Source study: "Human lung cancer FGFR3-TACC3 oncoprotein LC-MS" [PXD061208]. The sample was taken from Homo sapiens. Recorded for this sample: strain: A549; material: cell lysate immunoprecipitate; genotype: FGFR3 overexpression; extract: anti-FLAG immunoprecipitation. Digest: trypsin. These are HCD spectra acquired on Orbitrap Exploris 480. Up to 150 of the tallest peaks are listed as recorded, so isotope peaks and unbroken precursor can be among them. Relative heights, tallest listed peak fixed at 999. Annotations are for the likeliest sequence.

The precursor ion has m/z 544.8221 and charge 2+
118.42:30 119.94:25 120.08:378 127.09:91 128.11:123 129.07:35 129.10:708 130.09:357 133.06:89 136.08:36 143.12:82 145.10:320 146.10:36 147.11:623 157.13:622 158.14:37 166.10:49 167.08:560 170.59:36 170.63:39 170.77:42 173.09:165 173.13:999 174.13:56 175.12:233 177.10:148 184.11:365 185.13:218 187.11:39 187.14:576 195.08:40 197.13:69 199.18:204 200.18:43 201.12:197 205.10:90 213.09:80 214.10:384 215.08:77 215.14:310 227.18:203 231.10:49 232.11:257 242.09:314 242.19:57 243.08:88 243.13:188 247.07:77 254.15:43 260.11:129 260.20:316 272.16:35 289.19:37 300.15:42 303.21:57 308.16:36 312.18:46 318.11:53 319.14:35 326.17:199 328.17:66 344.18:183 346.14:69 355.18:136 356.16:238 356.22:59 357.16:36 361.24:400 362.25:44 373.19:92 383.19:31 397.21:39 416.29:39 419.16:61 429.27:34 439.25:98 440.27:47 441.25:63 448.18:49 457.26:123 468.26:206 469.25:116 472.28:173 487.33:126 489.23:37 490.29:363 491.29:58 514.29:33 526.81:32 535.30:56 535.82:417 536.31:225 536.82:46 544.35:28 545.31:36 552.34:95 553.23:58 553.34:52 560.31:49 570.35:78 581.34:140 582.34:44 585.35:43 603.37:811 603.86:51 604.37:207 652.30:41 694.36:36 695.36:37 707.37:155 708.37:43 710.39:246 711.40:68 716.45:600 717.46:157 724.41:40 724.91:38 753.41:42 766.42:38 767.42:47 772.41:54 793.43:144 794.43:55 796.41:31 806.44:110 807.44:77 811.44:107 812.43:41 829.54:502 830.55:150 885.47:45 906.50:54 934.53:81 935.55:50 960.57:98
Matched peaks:
ion	m/z
y1 +K	147.11
y2 +L	260.20
y3 +T	361.24
y4 +E	490.29
y5 +L	603.37
y6 +L	716.45
y7 +L	829.54
y8 +M	960.57
b2 +QM	260.11
b3 +L	373.19
y1-18	129.10
y1-17	130.09
y2-18	242.19
y4-18	472.28
y5-18	585.35
b2-18	242.09
b2-17	243.08
b3-18	355.18
b3-17	356.16
b4-18	468.26
b4-17	469.25
b5-18	581.34
b6-18	710.39
b7-18	811.44
b7-17	812.43
a2	232.11
precursor-18^2	535.82
LET-18 internal	326.17
LET internal	344.18
LLE internal	356.22
LLET internal	457.26
b3-17 M+1	357.16
y3 M+1	362.25
y4 M+1	491.29
precursor-18^2 M+1	536.31
precursor-18^2 M+2	536.82
y5 M+1	604.37
b6-18 M+1	711.40
y6 M+1	717.46
Possible sequences:
#1 QMLLLETLK	99%
PTMs: none; Monoisotopic mass: 1087.6311 Da; Precursor mass error: -1.3 ppm; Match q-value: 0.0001; Protein: Single-strand DNA endonuclease ASTE1 (ASTE1, Q2TB18); Protein positions: 441-449; Observed mass: 1087.630 Da; Residues whose order the peaks leave open: none
Apparently also in the isolation window: ALELTGLKVFGNEIK (3+), giving b2 185.13, y5 560.31, y6 707.37, y7 806.44, y8 934.53